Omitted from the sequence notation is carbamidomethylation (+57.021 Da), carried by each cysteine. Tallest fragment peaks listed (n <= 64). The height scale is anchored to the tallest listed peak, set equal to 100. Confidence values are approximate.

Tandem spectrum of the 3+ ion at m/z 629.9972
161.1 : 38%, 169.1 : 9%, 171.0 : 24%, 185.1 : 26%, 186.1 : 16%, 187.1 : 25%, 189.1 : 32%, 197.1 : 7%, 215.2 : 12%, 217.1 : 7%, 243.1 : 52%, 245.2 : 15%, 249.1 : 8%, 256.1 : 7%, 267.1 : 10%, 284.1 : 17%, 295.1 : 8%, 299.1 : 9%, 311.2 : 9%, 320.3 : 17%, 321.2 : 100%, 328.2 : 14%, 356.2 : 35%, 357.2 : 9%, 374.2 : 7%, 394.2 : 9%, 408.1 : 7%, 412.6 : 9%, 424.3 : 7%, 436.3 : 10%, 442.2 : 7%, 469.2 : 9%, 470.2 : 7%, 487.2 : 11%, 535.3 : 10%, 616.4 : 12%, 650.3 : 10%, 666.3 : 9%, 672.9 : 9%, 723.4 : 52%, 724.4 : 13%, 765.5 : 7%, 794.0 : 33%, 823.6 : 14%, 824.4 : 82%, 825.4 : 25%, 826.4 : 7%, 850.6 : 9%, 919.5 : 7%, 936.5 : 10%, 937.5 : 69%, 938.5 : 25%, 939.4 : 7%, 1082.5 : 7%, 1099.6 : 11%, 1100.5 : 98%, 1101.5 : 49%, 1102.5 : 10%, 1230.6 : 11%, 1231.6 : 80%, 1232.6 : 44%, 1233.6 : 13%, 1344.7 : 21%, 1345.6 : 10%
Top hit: STIGGQIMYLTGMVDK(+8)R(+10)
Est. probability: 99%
Molecular formula: C68[13C]12H136N16[15N]6O25S2
Theoretical neutral mass: 1886.9713 Da
Protein match: Eukaryotic peptide chain release factor GTP-binding subunit ERF3A (GSPT1, P15170)
Position in protein: 88-104
Precursor neutral mass: 1886.970 Da
Order not fixed by the main ion series: S1-T2, G5-Q6
Labelled peaks: [(161.1, "a2 or y2++"), (171.0, "b2-H2O"), (185.1, "y1"), (189.1, "b2"), (284.1, "b3-H2O"), (321.2, "y2"), (436.3, "y3"), (469.2, "y8++"), (535.3, "y4"), (616.4, "y10++"), (666.3, "y5"), (672.9, "y11++"), (723.4, "y6"), (724.4, "y6 isotope"), (765.5, "y13++"), (794.0, "y14++"), (824.4, "y7"), (825.4, "y7 isotope"), (850.6, "y15++"), (919.5, "y8-H2O"), (937.5, "y8"), (938.5, "y8 isotope"), (1082.5, "y9-H2O"), (1100.5, "y9"), (1101.5, "y9 isotope"), (1231.6, "y10"), (1232.6, "y10 isotope"), (1344.7, "y11"), (1345.6, "y11 isotope")]

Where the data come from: Sample species: Homo sapiens. Run on Orbitrap Fusion. Fragments were measured at unit resolution, so match them within 0.5 m/z.